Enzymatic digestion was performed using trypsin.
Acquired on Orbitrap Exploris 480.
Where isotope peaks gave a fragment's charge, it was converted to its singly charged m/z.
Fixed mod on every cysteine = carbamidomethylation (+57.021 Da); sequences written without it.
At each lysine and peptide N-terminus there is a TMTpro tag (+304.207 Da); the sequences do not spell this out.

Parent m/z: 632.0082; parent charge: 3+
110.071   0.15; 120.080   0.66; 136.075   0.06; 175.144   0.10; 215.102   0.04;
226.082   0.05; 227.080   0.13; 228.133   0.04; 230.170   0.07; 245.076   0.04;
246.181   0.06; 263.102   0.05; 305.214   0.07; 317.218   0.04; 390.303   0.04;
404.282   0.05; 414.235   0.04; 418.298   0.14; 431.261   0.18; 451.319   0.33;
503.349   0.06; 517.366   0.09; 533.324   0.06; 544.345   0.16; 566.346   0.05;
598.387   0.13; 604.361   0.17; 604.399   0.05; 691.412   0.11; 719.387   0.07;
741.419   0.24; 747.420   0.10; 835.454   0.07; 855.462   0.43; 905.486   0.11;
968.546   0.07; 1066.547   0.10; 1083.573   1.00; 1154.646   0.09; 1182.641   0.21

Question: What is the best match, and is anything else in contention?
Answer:
* IVDDSAFDEFK - firm

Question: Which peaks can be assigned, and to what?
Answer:
451.319,y1
598.387,y2
418.298,b1
517.366,b2
747.420,b4
905.486,b6
390.303,a1
604.399,a3
120.080,F immonium
305.214,whole tag

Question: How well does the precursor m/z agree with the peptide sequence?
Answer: m/z calculated: 632.0078. Resulting error: +0.6 ppm.

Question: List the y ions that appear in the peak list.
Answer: y1 and y2.

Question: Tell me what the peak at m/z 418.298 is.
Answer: The ion observed at m/z 418.298 is b1. It represents the first residue (I), charge 1+.

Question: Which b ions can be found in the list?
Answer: b1, b2, b4 and b6.